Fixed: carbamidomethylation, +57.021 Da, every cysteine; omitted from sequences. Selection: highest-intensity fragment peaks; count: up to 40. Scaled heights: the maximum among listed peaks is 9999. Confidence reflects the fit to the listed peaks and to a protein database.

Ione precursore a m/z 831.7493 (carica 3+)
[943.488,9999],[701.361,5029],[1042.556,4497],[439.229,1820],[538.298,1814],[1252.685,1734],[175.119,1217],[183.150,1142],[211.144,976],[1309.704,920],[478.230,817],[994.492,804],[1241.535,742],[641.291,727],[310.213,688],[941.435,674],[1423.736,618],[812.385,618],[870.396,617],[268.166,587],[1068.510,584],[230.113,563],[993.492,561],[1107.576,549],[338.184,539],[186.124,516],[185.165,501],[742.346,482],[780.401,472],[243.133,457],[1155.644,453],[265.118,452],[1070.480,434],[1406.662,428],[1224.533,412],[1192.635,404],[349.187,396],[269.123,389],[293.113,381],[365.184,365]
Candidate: YGKEYTQAENGPLVLEYVTYR, 99%
Mods: none | Precursor error: +1.5 ppm | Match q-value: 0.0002 | Source protein: Pyruvate dehydrogenase E1 component subunit alpha (BJF96_g4570, A0A2J8CZL4) | Location: 285-305 | Organism: Verticillium dahliae | Neutral mass: 2492.226 Da
Marked peaks:
- y1, 175.119
- internal PL-CO, 183.150
- internal GK, 186.124
- internal PL, 211.144
- internal TQ, 230.113
- internal LE, 243.133
- internal YT, 265.118
- internal GPL, 268.166
- internal NGP, 269.123
- internal EY, 293.113
- internal PLV, 310.213
- y2, 338.184
- b3, 349.187
- y3, 439.229
- b4, 478.230
- y4, 538.298
- b5, 641.291
- y5, 701.361
- b6, 742.346
- b7, 870.396
- b8, 941.435
- y7, 943.488
- y8, 1042.556
- b9, 1070.480
- y9, 1155.644
- b11, 1241.535
- y10, 1252.685
- y11, 1309.704

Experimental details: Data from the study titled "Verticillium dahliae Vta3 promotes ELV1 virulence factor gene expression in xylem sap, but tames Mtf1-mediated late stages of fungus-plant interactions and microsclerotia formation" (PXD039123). The sample comes from Verticillium dahliae JR2. Mycelium grown 5 days in potato dextrose medium; protein extraction, GFP-Trap agarose pull-down, chloroform-methanol extraction, trypsin digest with RapiGest, StageTip cleanup; nanoLC-MS/MS on Q Exactive HF (HCD), MaxQuant/Perseus label-free analysis. Recorded for this sample: strain: JR2; material: mycelium; medium: potato dextrose medium; time: 5 days growth; extract: GFP-Trap pull-down eluate. Proteolysis: trypsin. For these measurements the instrument was Q Exactive HF. Fragments with a clear isotope pattern were recalculated as singly charged ions.